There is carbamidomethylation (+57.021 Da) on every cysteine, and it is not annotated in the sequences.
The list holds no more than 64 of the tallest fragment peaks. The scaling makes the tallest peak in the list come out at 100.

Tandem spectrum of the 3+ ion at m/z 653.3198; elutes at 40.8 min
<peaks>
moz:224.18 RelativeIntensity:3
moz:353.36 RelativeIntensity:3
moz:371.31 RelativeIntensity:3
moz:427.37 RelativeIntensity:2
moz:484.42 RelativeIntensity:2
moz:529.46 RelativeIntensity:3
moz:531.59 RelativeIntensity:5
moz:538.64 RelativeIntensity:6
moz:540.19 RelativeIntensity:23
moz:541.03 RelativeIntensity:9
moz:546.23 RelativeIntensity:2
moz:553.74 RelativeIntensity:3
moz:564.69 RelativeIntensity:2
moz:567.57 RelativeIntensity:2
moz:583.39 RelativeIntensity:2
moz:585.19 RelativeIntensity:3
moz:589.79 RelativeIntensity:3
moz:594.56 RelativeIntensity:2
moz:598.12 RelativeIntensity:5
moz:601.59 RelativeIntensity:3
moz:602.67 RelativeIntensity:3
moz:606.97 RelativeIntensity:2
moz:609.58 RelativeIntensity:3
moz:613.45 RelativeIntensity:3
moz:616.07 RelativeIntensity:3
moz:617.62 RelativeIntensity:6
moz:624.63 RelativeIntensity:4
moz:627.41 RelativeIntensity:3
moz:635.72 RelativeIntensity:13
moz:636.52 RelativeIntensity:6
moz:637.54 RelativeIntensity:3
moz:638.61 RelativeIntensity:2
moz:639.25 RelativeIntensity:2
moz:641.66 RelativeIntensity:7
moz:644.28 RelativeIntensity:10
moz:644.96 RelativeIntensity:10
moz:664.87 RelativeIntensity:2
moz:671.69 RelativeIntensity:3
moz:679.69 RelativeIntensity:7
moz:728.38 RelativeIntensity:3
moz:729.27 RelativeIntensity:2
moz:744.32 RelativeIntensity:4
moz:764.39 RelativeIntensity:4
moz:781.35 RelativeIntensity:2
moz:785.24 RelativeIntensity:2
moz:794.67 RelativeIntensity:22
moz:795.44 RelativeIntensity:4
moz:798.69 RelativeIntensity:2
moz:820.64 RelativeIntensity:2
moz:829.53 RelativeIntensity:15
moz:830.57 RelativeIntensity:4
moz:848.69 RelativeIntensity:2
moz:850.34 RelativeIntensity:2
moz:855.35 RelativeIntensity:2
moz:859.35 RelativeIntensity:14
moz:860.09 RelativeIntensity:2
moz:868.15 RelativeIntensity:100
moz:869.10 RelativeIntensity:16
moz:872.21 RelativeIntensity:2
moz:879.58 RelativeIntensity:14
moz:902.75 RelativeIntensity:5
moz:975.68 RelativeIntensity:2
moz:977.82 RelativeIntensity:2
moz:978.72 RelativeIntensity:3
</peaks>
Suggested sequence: SK(+8)FTEYDNK(+8)TDESIEK(+8)
Probability correct: 0.99
Competing matches: none in contention
PTMs: a heavy SILAC label on K2, a heavy SILAC label on K9 and a heavy SILAC label on K16
Error: -0.1 ppm
Matched intensity: 54%
Backbone bonds with an ion: 8 of 15
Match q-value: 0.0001
Measured neutral mass: 1956.938 Da
Order not fixed by the main ion series: S1-K2, T4-Y6, N8-K9, S13-K16
Explained peaks: b2 at 224.18 | b3 at 371.31 | y4 at 484.42 | y9^2 at 540.19 | b5-18 at 583.39 | y10^2 at 598.12 | y5 at 613.45 | b10^2 at 616.07 | y6 at 728.38 | b6 at 764.39 | y13^2 at 794.67 | y7 at 829.53 | y7+i at 830.57 | y14-18^2 or y14-17^2 at 859.35 | y14^2 at 868.15 | b7 at 879.58

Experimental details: This one is from Staphylococcus aureus subsp. aureus str. Newman. Enzyme used for proteolysis: trypsin. Fragmentation = CID. Fragment masses are of low resolution, good to about 0.5 m/z.